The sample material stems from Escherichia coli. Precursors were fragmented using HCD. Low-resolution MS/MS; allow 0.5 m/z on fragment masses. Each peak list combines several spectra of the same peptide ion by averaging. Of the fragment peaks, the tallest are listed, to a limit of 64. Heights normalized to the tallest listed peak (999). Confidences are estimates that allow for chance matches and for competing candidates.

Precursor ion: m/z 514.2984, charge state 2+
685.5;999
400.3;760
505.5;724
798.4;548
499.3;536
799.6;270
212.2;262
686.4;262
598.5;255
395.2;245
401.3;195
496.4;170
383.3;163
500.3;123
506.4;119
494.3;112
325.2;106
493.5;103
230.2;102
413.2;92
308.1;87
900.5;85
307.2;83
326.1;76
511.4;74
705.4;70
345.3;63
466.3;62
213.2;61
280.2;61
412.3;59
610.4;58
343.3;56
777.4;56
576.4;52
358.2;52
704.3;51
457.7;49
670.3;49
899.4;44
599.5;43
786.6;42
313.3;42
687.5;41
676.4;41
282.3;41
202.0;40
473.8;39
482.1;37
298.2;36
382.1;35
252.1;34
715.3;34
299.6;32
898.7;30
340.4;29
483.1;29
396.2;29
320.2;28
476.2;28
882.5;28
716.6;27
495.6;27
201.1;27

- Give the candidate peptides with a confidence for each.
  QTISVVPQR [0.99]

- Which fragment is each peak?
  y(3) = 400.3 | y(4) = 499.3 | y(5) = 598.5 | y(6) = 685.5 | y(7) = 798.4 | b(2) = 230.2 | b(3) = 343.3 | y(3)-NH3 = 383.3 | b(2)-H2O = 212.2 | b(3)-H2O = 325.2 | b(4)-H2O = 412.3 | b(4)-NH3 = 413.2 | b(5)-H2O = 511.4 | b(6)-H2O = 610.4 | precursor-H2O^2 = 505.5 | y(3) iso1 = 401.3 | y(4) iso1 = 500.3 | y(5) iso1 = 599.5 | y(6) iso1 = 686.4 | y(7) iso1 = 799.6

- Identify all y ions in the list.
  y3, y4, y5, y6 and y7.

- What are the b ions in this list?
  b2 and b3.

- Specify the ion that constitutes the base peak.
  m/z 685.5: y(6), the last 6 residues (SVVPQR), charge 1+.